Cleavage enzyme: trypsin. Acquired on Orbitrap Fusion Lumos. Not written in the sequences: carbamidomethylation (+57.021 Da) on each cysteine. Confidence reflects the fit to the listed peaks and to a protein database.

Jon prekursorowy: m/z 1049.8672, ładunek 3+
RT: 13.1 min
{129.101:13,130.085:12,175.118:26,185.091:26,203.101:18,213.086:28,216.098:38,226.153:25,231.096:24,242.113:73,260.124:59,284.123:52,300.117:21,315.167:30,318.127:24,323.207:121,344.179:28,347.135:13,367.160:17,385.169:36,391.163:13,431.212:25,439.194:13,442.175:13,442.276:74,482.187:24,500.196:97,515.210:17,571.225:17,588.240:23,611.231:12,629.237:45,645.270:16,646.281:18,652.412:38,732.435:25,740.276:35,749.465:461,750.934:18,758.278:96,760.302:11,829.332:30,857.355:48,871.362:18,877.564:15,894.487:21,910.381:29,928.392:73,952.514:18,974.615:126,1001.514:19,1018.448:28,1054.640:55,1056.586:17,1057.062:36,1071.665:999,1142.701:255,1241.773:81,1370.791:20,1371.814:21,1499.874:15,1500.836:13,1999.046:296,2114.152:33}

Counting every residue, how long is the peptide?
Residues: 30.

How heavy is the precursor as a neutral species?
The expression (m/z − 1.00728) × 3 evaluates to 3146.580 Da.

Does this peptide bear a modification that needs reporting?
No modification to report.

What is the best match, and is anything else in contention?
TTGMSQSTELLPDATDEEVAPPKPPLPGIR
Posterior probability: 0.99
Runners-up: none in contention

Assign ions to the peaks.
175.118  y1
185.091  b2-H2O
203.101  b2
213.086  int. PD
216.098  int. SQ
226.153  int. PK
231.096  int. TE
242.113  b3-H2O
260.124  b3
284.123  int. PDA
300.117  int. STE-H2O
318.127  int. STE
323.207  int. PPK
344.179  int. TEL
347.135  int. MSQ
385.169  int. PDAT
391.163  b4
431.212  int. STEL
442.276  y4
500.196  int. PDATD
588.240  b6-H2O
629.237  int. PDATDE
652.412  y6
732.435  y7-NH3
749.465  y7
877.564  y8
974.615  y9
1018.448  b10-H2O
1054.640  y10-NH3
1071.665  y10
1142.701  y11
1241.773  y12
1370.791  y13
1499.874  y14
1999.046  y19

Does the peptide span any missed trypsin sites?
There are none.

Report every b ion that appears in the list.
b2, b3 and b4.

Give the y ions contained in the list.
y1, y4, y6, y7, y8, y9, y10, y11, y12, y13, y14 and y19.